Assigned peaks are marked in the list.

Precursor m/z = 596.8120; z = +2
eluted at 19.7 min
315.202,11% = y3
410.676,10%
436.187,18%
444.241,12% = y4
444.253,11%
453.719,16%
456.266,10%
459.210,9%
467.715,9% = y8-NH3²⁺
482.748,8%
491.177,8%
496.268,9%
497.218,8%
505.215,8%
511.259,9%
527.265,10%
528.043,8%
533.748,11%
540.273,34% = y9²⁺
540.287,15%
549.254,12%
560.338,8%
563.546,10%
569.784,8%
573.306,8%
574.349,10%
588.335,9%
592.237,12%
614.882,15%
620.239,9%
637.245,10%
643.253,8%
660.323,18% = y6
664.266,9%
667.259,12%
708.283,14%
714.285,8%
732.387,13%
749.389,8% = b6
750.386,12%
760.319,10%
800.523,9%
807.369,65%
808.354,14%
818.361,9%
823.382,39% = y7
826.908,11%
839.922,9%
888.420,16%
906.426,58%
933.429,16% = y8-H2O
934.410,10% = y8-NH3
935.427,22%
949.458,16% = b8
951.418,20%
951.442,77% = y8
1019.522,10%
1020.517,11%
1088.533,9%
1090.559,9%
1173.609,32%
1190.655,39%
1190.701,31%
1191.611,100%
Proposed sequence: LKQYTDEAPK - 0.99
PTMs: none
Elemental formula: C53H85N13O18
Monoisotopic mass: 1191.6136 Da
Share of listed intensity explained: 23%
Source protein: OmpH family outer membrane protein (D1631_04805, A0A3M7LE65)
Observed mass: 1191.609 Da
Stretches of unproven order: T5-D6, P9-K10

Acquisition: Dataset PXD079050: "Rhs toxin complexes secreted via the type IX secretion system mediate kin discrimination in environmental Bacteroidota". The specimen is from Chryseobacterium nematophagum. Protein cleavage by trypsin. MS/MS acquired on timsTOF HT.